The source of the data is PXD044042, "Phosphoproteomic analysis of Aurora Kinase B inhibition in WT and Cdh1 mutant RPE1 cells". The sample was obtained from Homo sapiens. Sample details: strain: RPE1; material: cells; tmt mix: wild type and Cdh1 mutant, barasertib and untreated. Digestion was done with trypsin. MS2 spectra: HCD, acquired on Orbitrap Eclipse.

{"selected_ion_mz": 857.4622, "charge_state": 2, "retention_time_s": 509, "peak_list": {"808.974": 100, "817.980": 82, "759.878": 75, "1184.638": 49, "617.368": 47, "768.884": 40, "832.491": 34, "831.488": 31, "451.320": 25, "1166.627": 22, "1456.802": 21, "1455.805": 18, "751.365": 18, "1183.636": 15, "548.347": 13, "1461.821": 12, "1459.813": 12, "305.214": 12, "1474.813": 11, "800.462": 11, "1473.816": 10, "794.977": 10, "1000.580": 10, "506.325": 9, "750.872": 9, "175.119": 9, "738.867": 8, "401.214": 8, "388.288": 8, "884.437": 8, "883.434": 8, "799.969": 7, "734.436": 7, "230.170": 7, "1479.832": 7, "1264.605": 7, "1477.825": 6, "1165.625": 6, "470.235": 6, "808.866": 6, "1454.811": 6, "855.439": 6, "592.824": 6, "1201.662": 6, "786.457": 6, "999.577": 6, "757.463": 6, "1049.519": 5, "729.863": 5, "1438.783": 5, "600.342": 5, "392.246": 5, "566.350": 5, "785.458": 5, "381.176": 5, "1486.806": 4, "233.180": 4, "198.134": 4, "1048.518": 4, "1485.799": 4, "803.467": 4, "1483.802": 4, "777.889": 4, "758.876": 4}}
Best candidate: (+304.21)-SRS(+79.97)PAPPADK(+304.21)
How sure: near certain, 99%
Modified residues: a TMTpro tag on the N-terminus, phosphorylation on S3 and a TMTpro tag on K10 | Theoretical neutral mass: 1712.9108 Da | Error: -0.5 ppm | Species: Homo sapiens | Measured neutral mass: 1712.910 Da
Labelled peaks: 305.214 = tag ion; 392.246 = b1; 451.320 = y1; 548.347 = b2; 566.350 = y2; 617.368 = b3-H3PO4; 734.436 = y4; 785.458 = b5-H3PO4; 831.488 = y5; 855.439 = a5; 883.434 = b5; 884.437 = b5 iso1; 999.577 = y7; 1165.625 = b9-H3PO4